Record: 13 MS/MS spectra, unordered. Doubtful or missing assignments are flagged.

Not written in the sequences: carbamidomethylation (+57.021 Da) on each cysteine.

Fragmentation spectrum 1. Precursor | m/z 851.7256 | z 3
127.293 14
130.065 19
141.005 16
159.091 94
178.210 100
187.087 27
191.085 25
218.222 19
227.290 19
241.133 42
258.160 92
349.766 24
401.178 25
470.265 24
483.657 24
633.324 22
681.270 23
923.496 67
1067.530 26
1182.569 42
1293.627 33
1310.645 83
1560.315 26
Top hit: WVDANNEEWVQDGSPAHSSTPVK [low, 60%] / other [low, 40%]
Annotation: {"923.496": "y9", "1067.530": "y11", "1182.569": "y12", "1310.645": "y13", "401.178": "b3", "1293.627": "y13-NH3", "258.160": "a2", "159.091": "immonium W"}

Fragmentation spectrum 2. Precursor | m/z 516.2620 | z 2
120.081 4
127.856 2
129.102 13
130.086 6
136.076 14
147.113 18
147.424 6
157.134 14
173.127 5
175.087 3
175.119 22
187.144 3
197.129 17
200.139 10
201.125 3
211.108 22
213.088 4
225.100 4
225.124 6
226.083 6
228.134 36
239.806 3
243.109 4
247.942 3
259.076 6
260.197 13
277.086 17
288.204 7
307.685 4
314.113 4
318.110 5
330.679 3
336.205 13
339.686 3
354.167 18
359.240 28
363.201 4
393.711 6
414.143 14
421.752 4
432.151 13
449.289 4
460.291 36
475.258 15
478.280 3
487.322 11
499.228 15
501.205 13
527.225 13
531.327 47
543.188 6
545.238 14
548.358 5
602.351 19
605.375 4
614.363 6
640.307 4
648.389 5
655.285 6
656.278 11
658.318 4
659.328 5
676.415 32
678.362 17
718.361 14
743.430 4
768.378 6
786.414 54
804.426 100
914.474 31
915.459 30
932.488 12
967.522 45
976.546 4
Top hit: (pyro)-QLEM(ox)ATALR [very high, 99%]
Annotation: {"175.119": "y1", "288.204": "y2", "359.240": "y3", "460.291": "y4", "531.327": "y5", "678.362": "y6", "339.686": "y6 2+", "225.124": "b2", "354.167": "b3", "501.205": "b4", "614.363": "y6-CH4SO", "307.685": "y6-CH4SO 2+", "330.679": "y6-H2O 2+", "197.129": "a2"}

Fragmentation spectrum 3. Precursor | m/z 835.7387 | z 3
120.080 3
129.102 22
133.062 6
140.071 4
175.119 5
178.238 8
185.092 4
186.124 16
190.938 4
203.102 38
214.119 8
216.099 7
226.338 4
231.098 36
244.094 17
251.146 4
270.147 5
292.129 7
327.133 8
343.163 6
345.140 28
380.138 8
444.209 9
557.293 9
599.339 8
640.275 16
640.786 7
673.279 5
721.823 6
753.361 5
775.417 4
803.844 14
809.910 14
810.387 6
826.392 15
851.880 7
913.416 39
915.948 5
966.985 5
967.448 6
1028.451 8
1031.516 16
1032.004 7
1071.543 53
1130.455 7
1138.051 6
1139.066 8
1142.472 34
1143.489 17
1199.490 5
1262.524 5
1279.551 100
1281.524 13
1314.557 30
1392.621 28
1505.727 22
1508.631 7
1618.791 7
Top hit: TENVESQVLLIHNDSPNYNYR [very high, 99%]
Annotation: {"175.119": "y1", "826.392": "y6", "913.416": "y7", "1028.451": "y8", "1142.472": "y9", "1279.551": "y10", "640.275": "y10 2+", "1392.621": "y11", "1505.727": "y12", "753.361": "y12 2+", "1618.791": "y13", "809.910": "y13 2+", "966.985": "y16 2+", "1031.516": "y17 2+", "1138.051": "y19 2+", "231.098": "b2", "345.140": "b3", "444.209": "b4", "1262.524": "y10-NH3", "327.133": "b3-H2O", "203.102": "a2", "185.092": "SP internal", "186.124": "NV-CO internal", "214.119": "NV internal", "216.099": "SQ internal", "244.094": "EN internal", "343.163": "ENV internal"}

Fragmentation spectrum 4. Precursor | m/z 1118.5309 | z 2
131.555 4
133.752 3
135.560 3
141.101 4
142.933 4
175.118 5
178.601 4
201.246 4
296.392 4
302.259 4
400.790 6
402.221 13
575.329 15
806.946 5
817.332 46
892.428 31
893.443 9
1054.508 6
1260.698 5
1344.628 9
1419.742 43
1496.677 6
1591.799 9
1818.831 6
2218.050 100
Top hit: ERETEGDLVLSDMGEGVPFR [high, 90%]
Annotation: {"175.118": "y1", "575.329": "y5", "892.428": "y8", "1419.742": "y13", "1591.799": "y15", "817.332": "b7", "1344.628": "b12", "402.221": "y3-NH3"}

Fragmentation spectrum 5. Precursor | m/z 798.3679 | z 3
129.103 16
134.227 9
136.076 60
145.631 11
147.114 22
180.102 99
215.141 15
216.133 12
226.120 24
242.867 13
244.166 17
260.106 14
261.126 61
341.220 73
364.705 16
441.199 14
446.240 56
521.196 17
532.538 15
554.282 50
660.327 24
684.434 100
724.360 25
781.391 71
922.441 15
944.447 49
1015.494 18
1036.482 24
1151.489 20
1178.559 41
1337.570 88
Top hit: GEVCVLTCAPQYAYGPDGNPPK [high, 90%]
Annotation: {"147.114": "y1", "244.166": "y2", "341.220": "y3", "724.360": "y7", "781.391": "y8", "944.447": "y9", "1015.494": "y10", "1178.559": "y11", "129.103": "y1-H2O", "136.076": "immonium Y"}

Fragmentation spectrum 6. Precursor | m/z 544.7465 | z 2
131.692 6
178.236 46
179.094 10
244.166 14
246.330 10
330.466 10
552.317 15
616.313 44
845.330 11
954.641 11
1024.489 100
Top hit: TM(ox)SHPQM(ox)PK [high, 90%]
Annotation: {"244.166": "y2", "616.313": "y5", "845.330": "b7", "552.317": "y5-CH4SO"}

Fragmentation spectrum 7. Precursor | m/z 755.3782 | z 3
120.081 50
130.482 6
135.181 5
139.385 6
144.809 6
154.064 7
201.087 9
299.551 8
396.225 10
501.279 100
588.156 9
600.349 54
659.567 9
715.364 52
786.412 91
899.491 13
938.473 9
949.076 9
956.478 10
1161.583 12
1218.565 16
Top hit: AESVNLDNLFDFLADVPTQR [high, 90%]
Annotation: {"501.279": "y4", "600.349": "y5", "715.364": "y6", "786.412": "y7", "899.491": "y8", "1161.583": "y10", "201.087": "b2", "956.478": "b9", "1218.565": "b11", "938.473": "b9-H2O", "120.081": "immonium F"}

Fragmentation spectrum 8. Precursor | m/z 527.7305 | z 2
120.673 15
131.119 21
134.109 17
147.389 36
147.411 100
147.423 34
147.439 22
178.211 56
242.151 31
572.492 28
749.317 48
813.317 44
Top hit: LQM(ox)GDEMSK [very low, 30%] / LQMGDEM(ox)SK [very low, 25%] / other [low, 45%]
Localization is not certain.
Annotation for the first candidate: {"813.317": "y7", "242.151": "b2", "749.317": "y7-CH4SO"}

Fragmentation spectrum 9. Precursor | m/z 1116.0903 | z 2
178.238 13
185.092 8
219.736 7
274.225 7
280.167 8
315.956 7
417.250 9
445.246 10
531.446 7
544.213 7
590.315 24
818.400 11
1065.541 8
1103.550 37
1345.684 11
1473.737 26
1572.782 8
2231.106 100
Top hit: TIPSLFVQEIWVNNPTSSAK [high, 90%]
Annotation: {"590.315": "y6", "818.400": "y8", "1103.550": "y10", "1345.684": "y12", "1473.737": "y13", "445.246": "PSLF internal"}

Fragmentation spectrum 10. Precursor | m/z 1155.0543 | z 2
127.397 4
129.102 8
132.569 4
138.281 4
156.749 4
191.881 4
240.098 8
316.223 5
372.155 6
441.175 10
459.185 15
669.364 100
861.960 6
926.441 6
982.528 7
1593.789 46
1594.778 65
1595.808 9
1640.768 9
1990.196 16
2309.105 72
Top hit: (ac)-SQNSEKPPSSQDVVDPTGPAAR [low, 60%] / other [low, 40%]
Annotation: {"669.364": "y7", "982.528": "y10", "1593.789": "y16", "372.155": "b3", "459.185": "b4", "1640.768": "b15", "240.098": "b2-H2O", "441.175": "b4-H2O", "2309.105": "precursor"}

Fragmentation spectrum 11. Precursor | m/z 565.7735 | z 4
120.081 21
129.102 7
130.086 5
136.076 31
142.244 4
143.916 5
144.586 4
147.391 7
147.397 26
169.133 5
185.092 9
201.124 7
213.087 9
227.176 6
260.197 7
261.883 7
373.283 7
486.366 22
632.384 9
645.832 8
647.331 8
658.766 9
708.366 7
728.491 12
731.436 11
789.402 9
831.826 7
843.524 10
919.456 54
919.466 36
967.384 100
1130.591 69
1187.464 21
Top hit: HRDEDQADYGETDEILIIK [high, 90%]
Annotation: {"260.197": "y2", "373.283": "y3", "486.366": "y4", "728.491": "y6", "843.524": "y7", "967.384": "b8", "1187.464": "b10", "658.766": "b11 2+", "129.102": "y1-H2O", "130.086": "y1-NH3", "227.176": "IL internal", "136.076": "immonium Y"}

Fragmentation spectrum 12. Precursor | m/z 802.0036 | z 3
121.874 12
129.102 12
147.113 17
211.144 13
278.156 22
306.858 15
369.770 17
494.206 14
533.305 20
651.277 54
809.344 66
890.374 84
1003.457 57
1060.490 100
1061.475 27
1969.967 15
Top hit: (pyro)-QVAENNHNLGIDCM(ox)GTGSNDMK [high, 90%]
Annotation: {"147.113": "y1", "278.156": "y2", "651.277": "y6", "809.344": "y8", "890.374": "b8", "1003.457": "b9", "1060.490": "b10", "129.102": "y1-H2O"}

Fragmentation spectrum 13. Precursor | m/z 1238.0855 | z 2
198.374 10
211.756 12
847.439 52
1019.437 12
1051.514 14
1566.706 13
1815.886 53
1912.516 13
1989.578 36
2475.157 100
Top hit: GSTEPSTPDVANTNKEPNFADGVK [low, 60%] / other [low, 40%]
Annotation: {"847.439": "y8", "1815.886": "y17", "2475.157": "precursor"}

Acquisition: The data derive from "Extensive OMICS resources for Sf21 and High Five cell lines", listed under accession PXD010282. Species in the dataset: Spodoptera frugiperda and Trichoplusia ni. The protein sample was treated with trypsin for digestion. The software merged each recognised isotope cluster into one peak at charge 1.